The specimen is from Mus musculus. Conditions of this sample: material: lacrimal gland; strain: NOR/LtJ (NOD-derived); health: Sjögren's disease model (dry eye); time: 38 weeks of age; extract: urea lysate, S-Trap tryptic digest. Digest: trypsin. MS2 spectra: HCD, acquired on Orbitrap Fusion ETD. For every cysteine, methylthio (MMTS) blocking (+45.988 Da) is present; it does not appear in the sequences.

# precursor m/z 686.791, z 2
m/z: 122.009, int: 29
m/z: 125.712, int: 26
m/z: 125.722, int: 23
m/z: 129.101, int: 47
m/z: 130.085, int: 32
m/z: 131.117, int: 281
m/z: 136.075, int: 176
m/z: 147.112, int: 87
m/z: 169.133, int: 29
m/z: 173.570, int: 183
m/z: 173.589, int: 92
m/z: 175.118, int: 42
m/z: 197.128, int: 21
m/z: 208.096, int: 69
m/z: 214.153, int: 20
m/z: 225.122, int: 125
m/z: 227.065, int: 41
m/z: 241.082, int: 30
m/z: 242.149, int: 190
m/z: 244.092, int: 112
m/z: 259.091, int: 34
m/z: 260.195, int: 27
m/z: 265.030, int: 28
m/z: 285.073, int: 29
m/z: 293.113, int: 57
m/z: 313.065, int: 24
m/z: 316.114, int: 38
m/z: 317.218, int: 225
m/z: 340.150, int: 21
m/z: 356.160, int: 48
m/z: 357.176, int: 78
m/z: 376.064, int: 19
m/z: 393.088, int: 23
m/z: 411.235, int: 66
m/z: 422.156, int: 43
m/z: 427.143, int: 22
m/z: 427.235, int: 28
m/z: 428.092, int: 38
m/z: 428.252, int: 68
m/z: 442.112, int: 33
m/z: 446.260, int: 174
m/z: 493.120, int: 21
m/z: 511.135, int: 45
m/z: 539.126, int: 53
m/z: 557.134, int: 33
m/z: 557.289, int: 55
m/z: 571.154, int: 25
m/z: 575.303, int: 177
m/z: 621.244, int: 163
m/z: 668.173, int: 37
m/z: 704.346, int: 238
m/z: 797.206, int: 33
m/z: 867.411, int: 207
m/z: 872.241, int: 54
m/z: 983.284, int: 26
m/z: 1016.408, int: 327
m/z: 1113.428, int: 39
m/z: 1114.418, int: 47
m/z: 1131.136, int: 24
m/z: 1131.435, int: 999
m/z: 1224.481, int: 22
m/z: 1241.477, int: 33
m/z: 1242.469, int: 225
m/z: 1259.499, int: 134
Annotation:
- y9, 1131.435
- y8, 1016.408
- y6, 704.346
- y10-NH3, 1242.469
- y3, 317.218
- y7, 867.411
- b2, 242.149
- y5, 575.303
- imm. Y, 136.075
- y4, 446.260
- y10-H2O++, 621.244
- y10, 1259.499
- b2-NH3, 225.122
- QD internal, 244.092
- y1, 147.112
- b3, 357.176
- y4-H2O, 428.252
- YE internal, 293.113
- y5-H2O, 557.289
- y9-NH3, 1114.418
- y1-H2O, 129.101
- YEE internal, 422.156
- y9-H2O, 1113.428
- DCY internal, 428.092
- EEG internal, 316.114
- EE internal, 259.091
- CYE internal, 442.112
- y10-H2O, 1241.477
- DCYE internal, 557.134
- y1-NH3, 130.085
- EE-H2O internal, 241.082
- CY-CO internal, 285.073
- DC internal, 265.030
- y2, 260.195
- CYEE internal, 571.154
- CY internal, 313.065
- QDC internal, 393.088
- b3-NH3, 340.150
- a2, 214.153
Suggested sequence: IQDCYEEEGLK
Estimated confidence: 99%
Runners-up: none in contention
Mods: only the fixed ones | Calculated mass: 1371.5687 Da | Explained intensity: 77% | Backbone bonds with an ion: 10 of 10 | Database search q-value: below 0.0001 | Species: Mus musculus | Measured neutral mass: 1371.567 Da